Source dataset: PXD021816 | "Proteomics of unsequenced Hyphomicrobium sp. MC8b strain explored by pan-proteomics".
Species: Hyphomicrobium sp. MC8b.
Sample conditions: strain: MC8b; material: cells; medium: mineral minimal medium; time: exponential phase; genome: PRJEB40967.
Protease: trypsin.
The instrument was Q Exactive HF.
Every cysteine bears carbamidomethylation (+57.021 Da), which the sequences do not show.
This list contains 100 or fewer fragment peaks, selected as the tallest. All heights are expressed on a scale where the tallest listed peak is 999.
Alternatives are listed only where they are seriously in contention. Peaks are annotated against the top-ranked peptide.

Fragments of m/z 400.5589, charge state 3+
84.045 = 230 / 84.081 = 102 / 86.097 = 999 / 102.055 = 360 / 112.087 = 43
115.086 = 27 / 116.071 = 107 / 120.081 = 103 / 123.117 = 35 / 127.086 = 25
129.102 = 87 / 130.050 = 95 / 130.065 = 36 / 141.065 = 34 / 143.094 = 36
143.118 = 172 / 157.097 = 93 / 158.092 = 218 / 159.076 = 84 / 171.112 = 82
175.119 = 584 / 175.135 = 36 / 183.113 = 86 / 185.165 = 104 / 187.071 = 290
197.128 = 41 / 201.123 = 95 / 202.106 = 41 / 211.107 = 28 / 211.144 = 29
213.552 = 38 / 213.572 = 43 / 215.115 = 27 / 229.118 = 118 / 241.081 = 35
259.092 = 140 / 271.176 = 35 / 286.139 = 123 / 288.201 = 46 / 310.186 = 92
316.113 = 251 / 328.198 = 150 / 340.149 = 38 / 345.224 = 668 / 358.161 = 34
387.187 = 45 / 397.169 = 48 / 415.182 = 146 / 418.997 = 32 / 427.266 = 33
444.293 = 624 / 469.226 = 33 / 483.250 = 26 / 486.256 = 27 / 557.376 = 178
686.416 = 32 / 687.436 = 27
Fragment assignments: 84.045 is imm. E-H2O, 86.097 is imm. L/I, 102.055 is imm. E, 112.087 is imm. R-NH3, 129.102 is a2, 143.118 is internal GL-CO, 157.097 is b2, 158.092 is y1-NH3, 159.076 is internal GE-CO, 171.112 is internal GL, 175.119 is y1, 187.071 is internal GE, 201.123 is internal EV-CO, 211.107 is internal EV-H2O, 229.118 is internal EV, 241.081 is internal EE-H2O, 259.092 is internal EE, 271.176 is y2-NH3, 286.139 is b3, 288.201 is y2, 316.113 is internal GEE, 328.198 is y3-NH3, 340.149 is internal EEV-H2O, 345.224 is y3, 358.161 is internal EEV, 387.187 is a4, 397.169 is b4-H2O, 415.182 is b4, 427.266 is y4-NH3, 444.293 is y4, 557.376 is y5, 686.416 is y6
Top hit: VGEEVEIVGLR [low]; alternatively VGEEVEIVGIR [low]
The I/L forms fit the peaks equally well.